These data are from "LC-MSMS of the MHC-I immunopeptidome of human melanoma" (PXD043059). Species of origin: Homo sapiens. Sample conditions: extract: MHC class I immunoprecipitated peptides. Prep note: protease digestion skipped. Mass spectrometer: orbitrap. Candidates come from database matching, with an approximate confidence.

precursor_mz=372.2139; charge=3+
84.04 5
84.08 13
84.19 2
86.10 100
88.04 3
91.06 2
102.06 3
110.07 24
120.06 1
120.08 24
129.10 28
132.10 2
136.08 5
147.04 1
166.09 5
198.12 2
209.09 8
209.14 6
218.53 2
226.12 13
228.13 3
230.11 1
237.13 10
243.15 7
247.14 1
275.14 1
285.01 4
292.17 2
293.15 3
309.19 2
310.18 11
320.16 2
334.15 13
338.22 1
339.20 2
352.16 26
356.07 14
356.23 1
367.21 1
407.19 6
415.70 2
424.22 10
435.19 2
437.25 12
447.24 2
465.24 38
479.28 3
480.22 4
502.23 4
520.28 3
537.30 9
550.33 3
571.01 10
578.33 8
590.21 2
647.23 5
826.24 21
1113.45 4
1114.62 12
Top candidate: HVDLLINKY, probability 99%
Modifications: none
Chemical formula: C52H83N13O14
Calculated monoisotopic mass: 1113.6182 Da
Precursor mass error: +1.5 ppm
Bond coverage: 6 of 8
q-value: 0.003
Source protein: Sterol carrier protein 2 (SCP2, P22307)
Location: 143-151
Species: Homo sapiens
Measured neutral mass: 1113.620 Da
Peak assignments: 84.08 = Imm-K-NH3; 86.10 = Imm-L/I; 88.04 = Imm-D; 110.07 = Imm-H; 136.08 = Imm-Y; 209.14 = a2; 228.13 = int(IN); 237.13 = b2; 243.15 = int(NK); 292.17 = y2-H2O; 293.15 = y2-NH3; 310.18 = y2; 334.15 = b3-H2O; 352.16 = b3; 356.23 = int(INK); 407.19 = y3-NH3; 424.22 = y3; 437.25 = a4; 447.24 = b4-H2O; 465.24 = b4; 520.28 = y4-NH3; 537.30 = y4; 550.33 = a5; 578.33 = b5; 1114.62 = precursor